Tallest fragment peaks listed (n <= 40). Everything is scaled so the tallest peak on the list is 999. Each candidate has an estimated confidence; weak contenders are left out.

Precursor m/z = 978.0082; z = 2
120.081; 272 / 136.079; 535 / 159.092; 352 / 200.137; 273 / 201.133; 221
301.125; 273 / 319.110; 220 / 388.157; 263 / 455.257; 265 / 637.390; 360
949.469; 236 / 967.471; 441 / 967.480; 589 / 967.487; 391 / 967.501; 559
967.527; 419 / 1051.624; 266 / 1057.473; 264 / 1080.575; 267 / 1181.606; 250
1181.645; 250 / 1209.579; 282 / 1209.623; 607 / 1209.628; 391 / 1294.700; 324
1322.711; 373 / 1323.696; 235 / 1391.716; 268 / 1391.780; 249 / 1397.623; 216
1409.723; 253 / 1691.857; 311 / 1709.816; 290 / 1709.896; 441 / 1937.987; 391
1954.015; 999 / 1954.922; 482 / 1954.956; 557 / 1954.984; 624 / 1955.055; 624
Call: [Gln->pyro-Glu]-QQRLKSQDLELSWNLN
Certainty: strong, 90%
Alternative assignments: none close
Mods: cyclisation to pyroglutamate on the N-terminus | Formula: C85H135N25O28 | Calculated monoisotopic mass: 1953.9908 Da | Error: +5.6 ppm | Share of listed intensity explained: 24% | Protein: Low affinity immunoglobulin epsilon Fc receptor (FCER2, P06734) | Protein positions: 99-114 | Organism: Homo sapiens
Marked peaks: immonium W at 159.092 | b5 at 637.390 | b8-H2O at 949.469 | b8 at 967.501 | b9 at 1080.575 | b10 at 1209.623 | b11 at 1322.711 | b12-H2O at 1391.716 | b12 at 1409.723 | b14-H2O at 1691.857

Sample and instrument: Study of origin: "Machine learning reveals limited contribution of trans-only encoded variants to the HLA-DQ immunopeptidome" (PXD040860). The sample is from Homo sapiens. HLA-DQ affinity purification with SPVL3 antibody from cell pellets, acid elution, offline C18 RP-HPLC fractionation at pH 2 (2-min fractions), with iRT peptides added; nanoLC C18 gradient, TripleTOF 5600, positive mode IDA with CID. Conditions of this sample: run type: fraction series; strain: IHW09090; material: HLA-homozygous B lymphoblastoid cells; medium: RPMI with 15% fetal bovine serum and sodium pyruvate; extract: HLA-DQ-bound peptides (SPVL3 antibody affinity eluate); fraction: RP-HPLC fraction 23. Keep in mind that nobody digested this sample with a protease before measuring it. MS/MS acquired on TripleTOF 5600.